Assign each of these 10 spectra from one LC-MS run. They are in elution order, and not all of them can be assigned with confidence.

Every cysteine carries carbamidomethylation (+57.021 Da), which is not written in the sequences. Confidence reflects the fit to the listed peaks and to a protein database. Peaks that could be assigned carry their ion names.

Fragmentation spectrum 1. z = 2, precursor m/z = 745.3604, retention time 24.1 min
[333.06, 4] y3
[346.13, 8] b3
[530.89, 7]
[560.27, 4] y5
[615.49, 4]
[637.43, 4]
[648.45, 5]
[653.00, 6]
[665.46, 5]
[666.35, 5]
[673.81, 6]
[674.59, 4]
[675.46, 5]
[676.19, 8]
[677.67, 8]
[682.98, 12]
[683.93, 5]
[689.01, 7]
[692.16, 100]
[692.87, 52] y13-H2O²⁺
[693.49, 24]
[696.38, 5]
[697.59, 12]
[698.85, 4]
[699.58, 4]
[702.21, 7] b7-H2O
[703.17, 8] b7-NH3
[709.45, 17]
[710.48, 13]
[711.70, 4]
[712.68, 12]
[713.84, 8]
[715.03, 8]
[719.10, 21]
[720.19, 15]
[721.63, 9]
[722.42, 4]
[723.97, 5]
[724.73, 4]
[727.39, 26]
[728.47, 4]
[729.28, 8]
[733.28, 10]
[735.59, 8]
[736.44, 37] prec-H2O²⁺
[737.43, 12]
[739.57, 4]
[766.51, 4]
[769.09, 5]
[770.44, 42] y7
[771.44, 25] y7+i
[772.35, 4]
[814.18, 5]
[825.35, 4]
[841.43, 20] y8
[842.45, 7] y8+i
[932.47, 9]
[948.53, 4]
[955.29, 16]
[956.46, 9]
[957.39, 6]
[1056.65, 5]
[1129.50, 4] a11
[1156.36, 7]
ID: SEESTN(+0.98)APIQVASR (70%)
Measured neutral mass: 1488.706 Da

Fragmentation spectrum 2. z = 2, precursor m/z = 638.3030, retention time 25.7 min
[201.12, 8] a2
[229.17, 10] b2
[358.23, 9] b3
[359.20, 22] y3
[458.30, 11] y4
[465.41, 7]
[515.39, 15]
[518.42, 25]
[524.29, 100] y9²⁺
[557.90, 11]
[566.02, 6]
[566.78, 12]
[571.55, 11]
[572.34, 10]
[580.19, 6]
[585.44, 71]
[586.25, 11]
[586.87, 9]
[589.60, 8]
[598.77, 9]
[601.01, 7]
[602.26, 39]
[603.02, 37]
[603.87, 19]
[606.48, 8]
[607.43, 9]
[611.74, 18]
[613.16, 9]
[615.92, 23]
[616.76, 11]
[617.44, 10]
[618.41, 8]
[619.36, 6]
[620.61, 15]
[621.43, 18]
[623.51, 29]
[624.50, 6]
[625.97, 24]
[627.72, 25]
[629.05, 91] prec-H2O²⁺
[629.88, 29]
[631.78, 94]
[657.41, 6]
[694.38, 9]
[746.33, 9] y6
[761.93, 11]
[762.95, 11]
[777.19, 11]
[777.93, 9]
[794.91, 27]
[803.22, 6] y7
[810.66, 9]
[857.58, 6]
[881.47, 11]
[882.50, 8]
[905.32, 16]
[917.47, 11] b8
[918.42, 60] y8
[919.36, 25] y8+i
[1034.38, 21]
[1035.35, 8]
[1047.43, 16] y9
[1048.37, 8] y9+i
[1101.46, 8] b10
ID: DIEN(+0.98)GQCVLAR (99%)
Error: -0.8 ppm; Share of listed intensity explained: 32%; Organism: Eubacterium limosum; Measured neutral mass: 1274.591 Da

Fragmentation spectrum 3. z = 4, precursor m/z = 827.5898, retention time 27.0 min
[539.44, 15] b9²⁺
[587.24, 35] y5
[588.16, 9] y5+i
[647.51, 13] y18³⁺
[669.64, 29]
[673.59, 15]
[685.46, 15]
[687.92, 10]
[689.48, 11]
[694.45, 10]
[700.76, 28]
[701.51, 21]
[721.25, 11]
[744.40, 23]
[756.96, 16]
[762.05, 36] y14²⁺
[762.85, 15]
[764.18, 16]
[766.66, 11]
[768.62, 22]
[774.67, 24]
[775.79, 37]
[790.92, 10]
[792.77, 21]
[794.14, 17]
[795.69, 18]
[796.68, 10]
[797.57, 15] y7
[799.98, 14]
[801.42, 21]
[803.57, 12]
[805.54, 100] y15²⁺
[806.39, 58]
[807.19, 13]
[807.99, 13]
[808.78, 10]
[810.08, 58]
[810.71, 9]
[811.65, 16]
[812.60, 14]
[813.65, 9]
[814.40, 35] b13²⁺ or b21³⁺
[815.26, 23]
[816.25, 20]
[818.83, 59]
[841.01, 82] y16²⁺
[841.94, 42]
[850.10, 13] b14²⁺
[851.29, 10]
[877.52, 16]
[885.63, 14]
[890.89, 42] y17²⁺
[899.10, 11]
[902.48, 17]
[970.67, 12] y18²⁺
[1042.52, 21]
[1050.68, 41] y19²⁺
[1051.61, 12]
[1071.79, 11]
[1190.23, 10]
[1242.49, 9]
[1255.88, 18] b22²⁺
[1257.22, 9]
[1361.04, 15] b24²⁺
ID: MEYSHEVNSMCCVASNAN(+0.98)HGCAPIPEEGR (55%); alternatively MEYSHEVNSMCCVASN(+0.98)ANHGCAPIPEEGR (30%)
The site of the modification is ambiguous.
Organism: Eubacterium limosum; Measured neutral mass: 3306.330 Da

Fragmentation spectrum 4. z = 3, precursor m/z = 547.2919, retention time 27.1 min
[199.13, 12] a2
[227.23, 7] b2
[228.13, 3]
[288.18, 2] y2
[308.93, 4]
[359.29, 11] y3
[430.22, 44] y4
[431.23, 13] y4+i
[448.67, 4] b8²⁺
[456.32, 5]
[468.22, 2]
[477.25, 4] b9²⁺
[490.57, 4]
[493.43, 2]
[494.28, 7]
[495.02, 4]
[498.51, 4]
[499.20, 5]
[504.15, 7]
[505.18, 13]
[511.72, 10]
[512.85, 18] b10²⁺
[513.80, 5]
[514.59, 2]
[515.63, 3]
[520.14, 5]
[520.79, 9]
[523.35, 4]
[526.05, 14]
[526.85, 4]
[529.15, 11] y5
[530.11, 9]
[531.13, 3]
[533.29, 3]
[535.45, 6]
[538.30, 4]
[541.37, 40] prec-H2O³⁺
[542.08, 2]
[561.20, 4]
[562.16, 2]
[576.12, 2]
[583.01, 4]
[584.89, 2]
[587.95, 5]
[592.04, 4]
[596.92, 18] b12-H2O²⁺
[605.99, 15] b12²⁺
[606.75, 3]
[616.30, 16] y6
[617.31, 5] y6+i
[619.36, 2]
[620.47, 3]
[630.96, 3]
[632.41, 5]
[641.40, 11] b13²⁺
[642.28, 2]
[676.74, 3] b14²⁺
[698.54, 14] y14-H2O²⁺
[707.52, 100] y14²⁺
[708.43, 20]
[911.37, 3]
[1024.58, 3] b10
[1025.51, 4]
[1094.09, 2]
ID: LISCHLGN(+0.98)GASVAAIR (85%)
Error: +1.6 ppm; Share of listed intensity explained: 62%; Organism: Eubacterium limosum; Measured neutral mass: 1638.854 Da

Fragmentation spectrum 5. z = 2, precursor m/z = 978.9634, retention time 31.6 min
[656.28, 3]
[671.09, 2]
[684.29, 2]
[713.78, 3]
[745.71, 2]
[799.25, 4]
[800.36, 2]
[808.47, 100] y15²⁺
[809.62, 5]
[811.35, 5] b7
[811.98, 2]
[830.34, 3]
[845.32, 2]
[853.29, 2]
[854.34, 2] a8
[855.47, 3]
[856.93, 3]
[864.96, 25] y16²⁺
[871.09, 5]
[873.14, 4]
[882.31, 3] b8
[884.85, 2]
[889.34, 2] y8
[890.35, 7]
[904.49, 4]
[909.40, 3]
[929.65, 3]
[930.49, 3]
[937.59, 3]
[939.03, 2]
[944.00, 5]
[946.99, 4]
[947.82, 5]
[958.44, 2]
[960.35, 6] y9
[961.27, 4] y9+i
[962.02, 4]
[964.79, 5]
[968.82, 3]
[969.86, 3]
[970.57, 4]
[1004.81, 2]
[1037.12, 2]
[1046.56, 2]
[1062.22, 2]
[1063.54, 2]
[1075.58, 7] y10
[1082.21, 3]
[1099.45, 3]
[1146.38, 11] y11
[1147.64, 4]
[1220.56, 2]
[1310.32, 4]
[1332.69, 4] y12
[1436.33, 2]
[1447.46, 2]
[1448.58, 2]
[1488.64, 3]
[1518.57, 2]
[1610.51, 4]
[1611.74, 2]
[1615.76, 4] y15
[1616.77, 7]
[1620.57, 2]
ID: VEIPADWAN(+0.98)AQDEAVEAK (70%); alternatively VEIPADWANAQ(+0.98)DEAVEAK (25%)
The site of the modification is ambiguous.
Organism: Eubacterium limosum; Measured neutral mass: 1955.912 Da

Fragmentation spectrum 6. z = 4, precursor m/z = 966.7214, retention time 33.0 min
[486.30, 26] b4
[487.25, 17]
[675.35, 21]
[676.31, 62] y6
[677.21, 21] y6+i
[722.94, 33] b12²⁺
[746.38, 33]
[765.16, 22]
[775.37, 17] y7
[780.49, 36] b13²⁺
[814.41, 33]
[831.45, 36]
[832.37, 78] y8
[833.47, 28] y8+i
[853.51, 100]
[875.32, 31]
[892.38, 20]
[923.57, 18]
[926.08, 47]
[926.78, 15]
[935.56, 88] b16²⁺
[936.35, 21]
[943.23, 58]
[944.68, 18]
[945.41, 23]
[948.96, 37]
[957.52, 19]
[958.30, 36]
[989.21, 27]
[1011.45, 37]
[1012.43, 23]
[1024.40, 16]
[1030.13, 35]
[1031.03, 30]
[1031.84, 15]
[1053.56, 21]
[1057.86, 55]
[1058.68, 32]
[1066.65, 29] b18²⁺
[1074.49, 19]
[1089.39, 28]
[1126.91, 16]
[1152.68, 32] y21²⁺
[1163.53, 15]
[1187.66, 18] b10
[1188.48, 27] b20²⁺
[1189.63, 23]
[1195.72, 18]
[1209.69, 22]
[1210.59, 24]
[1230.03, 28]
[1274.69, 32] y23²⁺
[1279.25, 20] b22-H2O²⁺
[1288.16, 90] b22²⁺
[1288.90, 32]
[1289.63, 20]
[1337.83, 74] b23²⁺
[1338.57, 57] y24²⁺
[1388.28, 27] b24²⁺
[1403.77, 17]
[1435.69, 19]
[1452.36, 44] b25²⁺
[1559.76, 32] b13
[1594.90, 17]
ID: KEDIPFQTVEQEDPNVYVDQTVVTQQGVN(+0.98)GELDK with an M+1 precursor (90%)
Share of listed intensity explained: 42%; Organism: Eubacterium limosum; Measured neutral mass: 3862.856 Da (M+1 peak)

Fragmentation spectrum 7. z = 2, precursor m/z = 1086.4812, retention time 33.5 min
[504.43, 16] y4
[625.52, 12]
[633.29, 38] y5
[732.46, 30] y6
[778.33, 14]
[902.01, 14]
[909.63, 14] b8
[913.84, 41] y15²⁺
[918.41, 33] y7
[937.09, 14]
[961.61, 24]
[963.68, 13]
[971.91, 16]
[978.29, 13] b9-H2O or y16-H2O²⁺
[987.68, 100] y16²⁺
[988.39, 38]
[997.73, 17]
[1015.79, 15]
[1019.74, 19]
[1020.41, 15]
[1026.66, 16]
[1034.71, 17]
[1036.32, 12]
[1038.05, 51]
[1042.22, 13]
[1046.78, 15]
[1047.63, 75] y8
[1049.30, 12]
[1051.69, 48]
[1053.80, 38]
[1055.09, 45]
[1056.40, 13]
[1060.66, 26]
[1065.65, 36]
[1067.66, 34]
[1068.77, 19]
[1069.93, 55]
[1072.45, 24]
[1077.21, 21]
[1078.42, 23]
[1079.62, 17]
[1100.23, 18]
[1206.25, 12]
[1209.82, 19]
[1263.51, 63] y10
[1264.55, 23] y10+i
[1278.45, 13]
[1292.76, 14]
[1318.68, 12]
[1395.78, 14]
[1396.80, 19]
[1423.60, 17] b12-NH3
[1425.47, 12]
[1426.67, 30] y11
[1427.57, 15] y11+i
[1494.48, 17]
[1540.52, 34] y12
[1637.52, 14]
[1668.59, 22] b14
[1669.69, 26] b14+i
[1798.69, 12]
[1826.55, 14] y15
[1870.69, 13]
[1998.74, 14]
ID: VVFN(+0.98)GNNYSEEWVEEAER (75%); alternatively VVFNGN(+0.98)NYSEEWVEEAER (20%)
The site of the modification is ambiguous.
Measured neutral mass: 2170.948 Da

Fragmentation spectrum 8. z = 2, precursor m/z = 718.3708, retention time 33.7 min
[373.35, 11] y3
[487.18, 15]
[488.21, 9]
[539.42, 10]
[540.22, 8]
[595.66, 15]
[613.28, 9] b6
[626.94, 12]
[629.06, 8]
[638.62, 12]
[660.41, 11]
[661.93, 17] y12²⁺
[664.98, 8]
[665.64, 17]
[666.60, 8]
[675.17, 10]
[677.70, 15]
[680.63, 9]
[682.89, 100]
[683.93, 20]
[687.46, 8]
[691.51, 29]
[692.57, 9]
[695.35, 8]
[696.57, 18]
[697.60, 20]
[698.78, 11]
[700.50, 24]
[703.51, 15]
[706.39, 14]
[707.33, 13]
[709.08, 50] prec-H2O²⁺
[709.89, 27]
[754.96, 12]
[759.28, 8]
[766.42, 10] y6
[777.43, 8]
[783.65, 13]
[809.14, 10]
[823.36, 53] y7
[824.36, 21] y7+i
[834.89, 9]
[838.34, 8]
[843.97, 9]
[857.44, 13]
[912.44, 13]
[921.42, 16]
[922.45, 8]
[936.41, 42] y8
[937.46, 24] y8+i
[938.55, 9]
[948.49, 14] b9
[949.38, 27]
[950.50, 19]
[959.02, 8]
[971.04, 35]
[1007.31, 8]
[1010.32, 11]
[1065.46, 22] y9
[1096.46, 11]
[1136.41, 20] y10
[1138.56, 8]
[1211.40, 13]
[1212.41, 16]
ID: LN(+0.98)AAELGYDDLLK (98%)
Error: +2.0 ppm; Share of listed intensity explained: 28%; Measured neutral mass: 1434.727 Da

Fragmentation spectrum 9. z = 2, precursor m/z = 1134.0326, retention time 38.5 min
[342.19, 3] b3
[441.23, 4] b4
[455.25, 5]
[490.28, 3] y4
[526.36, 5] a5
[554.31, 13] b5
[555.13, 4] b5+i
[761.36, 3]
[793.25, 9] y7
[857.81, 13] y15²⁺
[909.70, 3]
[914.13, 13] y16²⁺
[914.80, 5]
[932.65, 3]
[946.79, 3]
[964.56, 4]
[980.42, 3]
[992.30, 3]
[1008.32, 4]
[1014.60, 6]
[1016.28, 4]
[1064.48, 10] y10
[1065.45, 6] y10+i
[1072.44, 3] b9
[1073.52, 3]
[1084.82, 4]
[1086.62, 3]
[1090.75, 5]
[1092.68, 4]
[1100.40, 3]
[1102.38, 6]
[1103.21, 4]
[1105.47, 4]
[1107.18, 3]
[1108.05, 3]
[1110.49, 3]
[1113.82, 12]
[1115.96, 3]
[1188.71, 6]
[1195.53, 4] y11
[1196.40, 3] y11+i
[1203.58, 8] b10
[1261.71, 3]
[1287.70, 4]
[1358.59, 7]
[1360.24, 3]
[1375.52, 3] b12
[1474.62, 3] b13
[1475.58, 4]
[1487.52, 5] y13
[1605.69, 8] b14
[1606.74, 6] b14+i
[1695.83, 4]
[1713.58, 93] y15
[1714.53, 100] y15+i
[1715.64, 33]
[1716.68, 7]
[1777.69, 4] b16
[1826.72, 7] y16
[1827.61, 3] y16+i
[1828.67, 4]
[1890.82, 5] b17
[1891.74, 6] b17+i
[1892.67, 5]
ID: LEVVIPEEYMGDVMGDIN(+0.98)SR (95%)
Error: +0.4 ppm; Share of listed intensity explained: 65%; Measured neutral mass: 2266.051 Da

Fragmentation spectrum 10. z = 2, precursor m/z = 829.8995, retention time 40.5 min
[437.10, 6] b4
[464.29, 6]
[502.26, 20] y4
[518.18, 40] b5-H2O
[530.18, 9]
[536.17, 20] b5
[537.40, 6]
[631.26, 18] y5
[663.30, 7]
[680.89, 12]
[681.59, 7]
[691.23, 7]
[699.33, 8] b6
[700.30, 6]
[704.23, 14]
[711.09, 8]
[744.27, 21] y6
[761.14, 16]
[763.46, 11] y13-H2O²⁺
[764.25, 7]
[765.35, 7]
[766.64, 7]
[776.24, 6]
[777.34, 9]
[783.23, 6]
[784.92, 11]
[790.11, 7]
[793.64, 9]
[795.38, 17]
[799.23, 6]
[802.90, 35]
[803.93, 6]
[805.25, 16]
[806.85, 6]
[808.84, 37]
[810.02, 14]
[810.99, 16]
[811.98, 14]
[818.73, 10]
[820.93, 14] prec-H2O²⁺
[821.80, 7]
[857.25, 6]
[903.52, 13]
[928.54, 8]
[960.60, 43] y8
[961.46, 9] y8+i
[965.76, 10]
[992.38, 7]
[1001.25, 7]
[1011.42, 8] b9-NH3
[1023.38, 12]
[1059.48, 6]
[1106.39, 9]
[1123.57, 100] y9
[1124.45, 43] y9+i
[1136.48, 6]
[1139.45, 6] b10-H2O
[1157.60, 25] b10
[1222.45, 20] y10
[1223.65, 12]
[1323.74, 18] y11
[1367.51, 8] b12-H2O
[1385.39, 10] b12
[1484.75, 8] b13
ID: N(+0.98)GYTVYESIEDLVR (95%)
Error: +0.6 ppm; Share of listed intensity explained: 51%; Organism: Eubacterium limosum; Measured neutral mass: 1657.784 Da

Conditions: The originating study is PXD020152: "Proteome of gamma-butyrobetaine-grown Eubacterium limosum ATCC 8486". Sample source (organism): Eubacterium limosum. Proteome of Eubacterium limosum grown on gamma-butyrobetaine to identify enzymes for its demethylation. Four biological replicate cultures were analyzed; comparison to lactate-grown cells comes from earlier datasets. Sample conditions: strain: ATCC 8486; genome: CP019962.1; material: cells; treatment: gamma-butyrobetaine as growth substrate; dose: 50 mM; medium: defined anaerobic low salt medium. Digestion protease: trypsin. The experiment used Orbitrap Fusion as its mass spectrometer. Expect fragment mass errors of up to 0.5 m/z.